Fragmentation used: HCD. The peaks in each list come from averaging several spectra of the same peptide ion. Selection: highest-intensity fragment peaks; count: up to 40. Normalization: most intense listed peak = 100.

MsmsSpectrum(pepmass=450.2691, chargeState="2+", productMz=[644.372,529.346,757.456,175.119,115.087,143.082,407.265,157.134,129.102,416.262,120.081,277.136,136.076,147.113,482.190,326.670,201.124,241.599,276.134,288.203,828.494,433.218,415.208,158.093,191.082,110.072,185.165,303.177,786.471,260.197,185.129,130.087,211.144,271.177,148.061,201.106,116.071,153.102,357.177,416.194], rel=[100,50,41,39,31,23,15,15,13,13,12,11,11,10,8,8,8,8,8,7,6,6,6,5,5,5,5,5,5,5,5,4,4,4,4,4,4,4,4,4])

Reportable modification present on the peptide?
No, nothing to report.

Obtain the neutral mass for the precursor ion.
Evaluating 2 × (m/z − 1.00728) gives 898.524 Da.

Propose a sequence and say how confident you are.
- AAIDLQLR	99%

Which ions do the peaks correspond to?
{"a2": 115.087, "b2": 143.082, "internal-AI-CO": 157.134, "y1-NH3": 158.093, "y1": 175.119, "internal-AI": 185.129, "y2-NH3": 271.177, "y2": 288.203, "internal-DLQ": 357.177, "y3": 416.262, "y4": 529.346, "y5": 644.372, "y6": 757.456, "y7": 828.494}

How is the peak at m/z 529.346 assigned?
The ion y4 gives the peak at m/z 529.346; it corresponds to the last 4 residues (LQLR), charge 1+.